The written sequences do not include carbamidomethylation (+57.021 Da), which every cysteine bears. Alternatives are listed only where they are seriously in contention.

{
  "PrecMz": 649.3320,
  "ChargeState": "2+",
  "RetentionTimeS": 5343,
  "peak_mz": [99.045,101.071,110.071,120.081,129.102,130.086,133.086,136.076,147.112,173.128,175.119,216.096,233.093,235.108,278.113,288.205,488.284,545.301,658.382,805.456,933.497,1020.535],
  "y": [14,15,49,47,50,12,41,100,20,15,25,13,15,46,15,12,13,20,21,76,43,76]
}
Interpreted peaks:
* 175.119 = y1+
* 288.205 = y2+
* 545.301 = y4+
* 658.382 = y5+
* 805.456 = y6+
* 933.497 = y7+
* 1020.535 = y8+
* 278.113 = b2+
* 216.096 = SQ internal
* 101.071 = immonium Q
* 120.081 = immonium F
* 136.076 = immonium Y
Best hit: YNSQFIQEIR
Match probability: 99%
Modified residues: none; Chemical formula: C58H88N16O18; Monoisotopic mass: 1296.6463 Da; Source protein: Dynamin-like protein, putative (PBANKA_0903600, A0A509APG4); Location: 605-614; Protein's organism: Plasmodium berghei; Neutral mass: 1296.649 Da

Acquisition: Peptides were produced with trypsin as the protease. MS/MS acquired on Q Exactive Plus.